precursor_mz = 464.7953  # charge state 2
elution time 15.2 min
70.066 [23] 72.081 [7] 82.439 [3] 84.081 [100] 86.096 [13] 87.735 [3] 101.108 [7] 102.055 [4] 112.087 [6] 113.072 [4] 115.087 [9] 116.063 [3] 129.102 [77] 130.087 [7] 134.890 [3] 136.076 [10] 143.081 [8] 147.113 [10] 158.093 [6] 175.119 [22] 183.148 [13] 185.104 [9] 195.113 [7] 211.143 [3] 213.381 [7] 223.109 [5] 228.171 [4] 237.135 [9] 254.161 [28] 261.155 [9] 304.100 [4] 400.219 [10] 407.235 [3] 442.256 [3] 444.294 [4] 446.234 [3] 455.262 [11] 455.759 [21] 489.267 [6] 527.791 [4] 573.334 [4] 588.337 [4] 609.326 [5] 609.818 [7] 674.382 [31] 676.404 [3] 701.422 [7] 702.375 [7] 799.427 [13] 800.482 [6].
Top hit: KVLVVENK - 90%
Calculated mass: 927.5753 Da
Measured neutral mass: 927.576 Da
Residues whose order the peaks leave open: V5-E6
Assignments: 72.081: imm(V), 84.081: imm(K-NH3), 86.096: imm(L/I), 101.108: a(1), 102.055: imm(E), 129.102: y(1)-H2O, 130.087: y(1)-NH3, 147.113: y(1), 211.143: b(2)-NH3, 228.171: b(2), 261.155: y(2), 489.267: y(4), 588.337: y(5), 701.422: y(6), 800.482: y(7)

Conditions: Organism: Maribacter sp. MAR_2009_72. Sample conditions: strain: MAR_2009_72 (DSM 29384); material: cells; medium: HaHa_100V with 0.3 g/L casamino acids; treatment: galactose; dose: 2 g/L; time: harvest at OD600 0.25. The digest was prepared with trypsin. Acquired on Q Exactive HF with HCD.